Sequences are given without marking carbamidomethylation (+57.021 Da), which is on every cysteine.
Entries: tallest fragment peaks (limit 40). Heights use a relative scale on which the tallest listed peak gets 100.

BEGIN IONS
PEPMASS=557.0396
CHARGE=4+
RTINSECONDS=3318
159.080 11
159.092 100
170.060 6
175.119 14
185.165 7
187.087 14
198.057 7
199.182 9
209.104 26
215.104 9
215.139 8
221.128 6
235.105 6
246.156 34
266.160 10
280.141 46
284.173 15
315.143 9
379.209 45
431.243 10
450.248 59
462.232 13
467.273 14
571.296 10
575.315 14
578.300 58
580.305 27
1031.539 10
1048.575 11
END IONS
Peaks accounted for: 159.092: Imm-W, 209.104: b2, 215.104: int VD, 280.141: b3, 284.173: y2, 379.209: b4, 431.243: y3, 450.248: b5, 578.300: b6, 580.305: y9-NH3^2, 1031.539: y8-NH3, 1048.575: y8
Suggested sequence: AHAVAQVDAWQQLQTFFHK (0.90)
PTMs: none
Chemical formula: C103H149N29O27
Calculated monoisotopic mass: 2224.1178 Da
Precursor mass error: +5.2 ppm
Matched intensity: 68%
Bond coverage: 8 of 18
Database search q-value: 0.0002
Order not shown by the fragments: A1-H2, V7-Q11, Q12-F16, H18-K19

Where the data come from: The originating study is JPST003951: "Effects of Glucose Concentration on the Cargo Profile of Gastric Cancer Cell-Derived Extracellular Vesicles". The biological material was derived from Mus musculus. EVs isolated from conditioned media of GAN-KP cells; proteins analysed by LC-MS/MS on a Q Exactive and searched against SwissProt Mus musculus. Sample conditions: strain: GAN-KP gastric cancer cells; material: extracellular vesicles from conditioned medium. The proteins were cleaved with trypsin. Spectra from Q Exactive.